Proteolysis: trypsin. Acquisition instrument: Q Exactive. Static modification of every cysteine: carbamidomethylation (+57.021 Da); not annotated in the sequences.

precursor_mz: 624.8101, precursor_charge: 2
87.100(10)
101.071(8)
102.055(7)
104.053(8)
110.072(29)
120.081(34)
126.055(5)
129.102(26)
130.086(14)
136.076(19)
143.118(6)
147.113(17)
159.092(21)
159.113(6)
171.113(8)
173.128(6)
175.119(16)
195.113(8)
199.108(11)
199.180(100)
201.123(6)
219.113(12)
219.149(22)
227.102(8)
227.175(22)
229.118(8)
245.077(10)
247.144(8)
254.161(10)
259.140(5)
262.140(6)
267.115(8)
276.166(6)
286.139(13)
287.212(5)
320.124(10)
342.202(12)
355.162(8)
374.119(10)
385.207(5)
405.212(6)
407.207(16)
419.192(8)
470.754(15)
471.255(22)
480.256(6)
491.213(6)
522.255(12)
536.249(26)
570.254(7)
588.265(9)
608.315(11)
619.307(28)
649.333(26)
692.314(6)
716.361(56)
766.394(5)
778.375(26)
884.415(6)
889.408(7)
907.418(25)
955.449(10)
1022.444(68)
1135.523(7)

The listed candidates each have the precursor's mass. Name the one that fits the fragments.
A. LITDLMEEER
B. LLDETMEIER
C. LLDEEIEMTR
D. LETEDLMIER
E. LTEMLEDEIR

Answer: C

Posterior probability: 0.99
Assignments:
102.055 → E immonium
104.053 → M immonium
175.119 → y(1)
199.180 → a(2)
227.175 → b(2)
259.140 → y(2)-NH3
276.166 → y(2)
342.202 → b(3)
374.119 → int(DEE)
407.207 → y(3)
536.249 → y(4)
649.333 → y(5)
778.375 → y(6)
889.408 → y(7)-H2O
907.418 → y(7)
955.449 → b(8)-H2O
1022.444 → y(8)
1135.523 → y(9)